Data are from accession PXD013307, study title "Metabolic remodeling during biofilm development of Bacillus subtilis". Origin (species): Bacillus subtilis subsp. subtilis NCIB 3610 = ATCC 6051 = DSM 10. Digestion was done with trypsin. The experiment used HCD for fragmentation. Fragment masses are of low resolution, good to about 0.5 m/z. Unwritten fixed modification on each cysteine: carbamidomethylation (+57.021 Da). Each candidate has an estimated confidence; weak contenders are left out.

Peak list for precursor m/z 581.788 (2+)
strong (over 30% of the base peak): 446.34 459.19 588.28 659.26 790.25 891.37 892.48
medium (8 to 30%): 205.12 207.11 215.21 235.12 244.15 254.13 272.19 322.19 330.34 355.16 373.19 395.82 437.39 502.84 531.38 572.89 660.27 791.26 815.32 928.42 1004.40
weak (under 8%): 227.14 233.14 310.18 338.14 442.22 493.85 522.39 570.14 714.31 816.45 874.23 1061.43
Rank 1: TGLTMAEHFR, 0.99
Monoisotopic mass: 1161.5601 Da
Protein match: ATP synthase subunit beta (atpD, P37809)
Species: Bacillus subtilis
Observed mass: 1161.561 Da
Order not shown by the fragments: F9-R10
Ion assignments: y2 at 322.19 | y3 at 459.19 | y4 at 588.28 | y5 at 659.26 | y5(2+) at 330.34 | y6 at 790.25 | y6(2+) at 395.82 | y7 at 891.37 | y7(2+) at 446.34 | y8 at 1004.40 | y8(2+) at 502.84 | y9 at 1061.43 | y9(2+) at 531.38 | b3 at 272.19 | b4 at 373.19 | y3-17 at 442.22 | y4-18 at 570.14 | y7-17 at 874.23 | y7-18(2+) at 437.39 | y8-18(2+) at 493.85 | y9-18(2+) at 522.39 | b3-18 at 254.13 | b4-18 at 355.16 | a3 at 244.15 | p-18(2+) at 572.89 | y5 isotope at 660.27 | y6 isotope at 791.26 | y7 isotope at 892.48